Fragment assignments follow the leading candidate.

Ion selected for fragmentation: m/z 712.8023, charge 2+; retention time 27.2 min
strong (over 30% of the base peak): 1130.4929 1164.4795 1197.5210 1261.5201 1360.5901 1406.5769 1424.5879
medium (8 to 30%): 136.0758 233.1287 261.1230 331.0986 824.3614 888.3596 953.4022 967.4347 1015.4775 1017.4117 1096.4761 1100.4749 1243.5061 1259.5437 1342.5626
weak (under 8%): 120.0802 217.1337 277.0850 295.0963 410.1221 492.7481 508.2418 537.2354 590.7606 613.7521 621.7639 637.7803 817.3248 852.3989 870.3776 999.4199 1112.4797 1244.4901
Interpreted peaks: 295.0963 (y2), 410.1221 (y3), 817.3248 (y6), 888.3596 (y7), 1017.4117 (y8), 1164.4795 (y9), 1261.5201 (y10), 261.1230 (b2), 537.2354 (b4), 1015.4775 (b8), 508.2418 (b8²⁺), 1130.4929 (b9), 1259.5437 (b10), 277.0850 (y2-H2O), 824.3614 (y7-CH4SO), 953.4022 (y8-CH4SO), 1100.4749 (y9-CH4SO), 1197.5210 (y10-CH4SO), 1243.5061 (y10-H2O), 1244.4901 (y10-NH3), 1112.4797 (b9-H2O), 621.7639 (b10-NH3²⁺), 233.1287 (a2), 1424.5879 (prec), 120.0802 (immonium F), 136.0758 (immonium Y)
Peptide: YPFEARNHDEM(+15.99), almost certain, 99%
Modifications: oxidation on M11; Theoretical neutral mass: 1423.5827 Da; Matched intensity: 74%; Bonds covered: 8 of 10; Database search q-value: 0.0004; From protein: Intersectin-2 (ITSN2, Q9NZM3)

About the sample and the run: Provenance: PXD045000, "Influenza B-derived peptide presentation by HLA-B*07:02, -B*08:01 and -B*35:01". Source species: Homo sapiens. Conditions of this sample: strain: C1R.B*35:01; material: B-lymphoblastoid cells; genotype: transfected with HLA-B*35:01; treatment: uninfected; extract: HLA class I peptides immunopurified with W6/32 antibody; fraction: pool 5. Protease: none. Instrument used: Q Exactive.